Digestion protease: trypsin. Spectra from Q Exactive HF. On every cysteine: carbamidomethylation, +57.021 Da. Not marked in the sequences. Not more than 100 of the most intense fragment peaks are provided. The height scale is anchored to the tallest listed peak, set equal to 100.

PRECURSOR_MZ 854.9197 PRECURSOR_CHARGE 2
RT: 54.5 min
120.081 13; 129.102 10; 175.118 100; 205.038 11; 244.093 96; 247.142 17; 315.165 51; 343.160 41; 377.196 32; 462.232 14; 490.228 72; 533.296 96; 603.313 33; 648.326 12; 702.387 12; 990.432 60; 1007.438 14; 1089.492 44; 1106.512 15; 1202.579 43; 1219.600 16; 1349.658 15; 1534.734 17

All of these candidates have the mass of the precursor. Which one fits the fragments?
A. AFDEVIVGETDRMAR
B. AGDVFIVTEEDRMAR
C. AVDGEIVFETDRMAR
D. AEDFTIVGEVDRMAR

The answer is AGDVFIVTEEDRMAR, option B.

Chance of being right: 0.99
Peak identities: 175.118 -> y1, 377.196 -> y3, 533.296 -> y4, 648.326 -> y5, 1007.438 -> y8, 1106.512 -> y9, 1219.600 -> y10, 244.093 -> b3, 343.160 -> b4, 490.228 -> b5, 603.313 -> b6, 702.387 -> b7, 1534.734 -> b14, 990.432 -> y8-NH3, 1089.492 -> y9-NH3, 1202.579 -> y10-NH3, 1349.658 -> y11-NH3, 315.165 -> a4, 462.232 -> a5, 247.142 -> internal VF, 120.081 -> imm. F